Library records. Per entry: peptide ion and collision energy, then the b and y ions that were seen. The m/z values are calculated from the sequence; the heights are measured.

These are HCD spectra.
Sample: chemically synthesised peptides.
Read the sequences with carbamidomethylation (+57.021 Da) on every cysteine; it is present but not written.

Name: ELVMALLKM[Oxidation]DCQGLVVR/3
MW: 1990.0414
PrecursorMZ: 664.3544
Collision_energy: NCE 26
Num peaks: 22
175.12 4 y(1)
243.13 40 b(2)
274.19 5 y(2)
342.20 16 b(3)
373.26 8 y(3)
473.24 3 b(4)
486.34 3 y(4)
543.36 22 y(5)
544.28 4 b(5)
547.26 1 y(9)++
611.31 31 y(10)++
657.36 3 b(6)
667.85 49 y(11)++
671.42 10 y(6)
724.39 54 y(12)++
759.91 81 y(13)++
825.43 100 y(14)++
831.45 6 y(7)
874.96 59 y(15)++
946.48 6 y(8)
1093.51 9 y(9)
1221.61 2 y(10)

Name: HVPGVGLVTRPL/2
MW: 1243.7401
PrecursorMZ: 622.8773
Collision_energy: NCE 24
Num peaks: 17
132.10 1 y(1)
229.15 1 y(2)
237.13 91 b(2)
486.30 1 y(4)
490.28 1 b(5)
504.81 12 y(10)++
508.80 1 b(10)++
547.30 1 b(6)
554.35 4 y(11)++
585.37 1 y(5)
660.38 1 b(7)
698.46 1 y(6)
755.48 2 y(7)
759.45 1 b(8)
911.57 1 y(9)
1008.62 100 y(10)
1107.69 1 y(11)

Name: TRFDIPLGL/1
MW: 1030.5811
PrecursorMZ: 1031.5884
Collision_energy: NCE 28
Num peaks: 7
258.16 3 b(2)
399.26 35 y(4)
405.22 4 b(3)
520.25 100 b(4)
633.34 66 b(5)
843.47 5 b(7)
900.49 10 b(8)